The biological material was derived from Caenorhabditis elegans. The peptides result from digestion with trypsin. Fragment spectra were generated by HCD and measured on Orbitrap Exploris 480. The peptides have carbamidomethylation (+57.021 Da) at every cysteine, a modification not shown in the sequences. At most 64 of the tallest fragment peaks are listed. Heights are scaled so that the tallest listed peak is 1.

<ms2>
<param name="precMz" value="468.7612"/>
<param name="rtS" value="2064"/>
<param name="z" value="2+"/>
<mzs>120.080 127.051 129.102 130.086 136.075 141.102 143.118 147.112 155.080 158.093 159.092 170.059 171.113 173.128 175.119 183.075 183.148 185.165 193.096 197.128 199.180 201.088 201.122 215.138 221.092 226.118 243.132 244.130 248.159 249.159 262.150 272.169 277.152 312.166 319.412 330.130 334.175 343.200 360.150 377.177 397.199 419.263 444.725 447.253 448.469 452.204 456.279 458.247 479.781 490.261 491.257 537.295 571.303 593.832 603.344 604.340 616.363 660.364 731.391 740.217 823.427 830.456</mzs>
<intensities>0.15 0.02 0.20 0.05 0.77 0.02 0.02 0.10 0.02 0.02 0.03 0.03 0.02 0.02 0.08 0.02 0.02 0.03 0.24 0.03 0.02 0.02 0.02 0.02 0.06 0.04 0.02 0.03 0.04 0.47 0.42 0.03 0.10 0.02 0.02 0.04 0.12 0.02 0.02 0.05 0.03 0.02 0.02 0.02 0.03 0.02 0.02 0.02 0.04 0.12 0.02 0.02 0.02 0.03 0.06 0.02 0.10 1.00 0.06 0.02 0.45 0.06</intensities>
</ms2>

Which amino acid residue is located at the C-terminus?
R = arginine.

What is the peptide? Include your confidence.
IYGLIDSR, 0.99

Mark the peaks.
136.075: imm Y | 143.118: internal GL-CO | 158.093: y1-NH3 | 171.113: internal GL | 175.119: y1 | 193.096: internal YG-CO | 221.092: internal YG | 249.159: a2 | 262.150: y2 | 277.152: b2 | 334.175: b3 | 360.150: y3-NH3 | 377.177: y3 | 490.261: y4 | 603.344: y5 | 660.364: y6 | 823.427: y7

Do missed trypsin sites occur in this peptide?
No.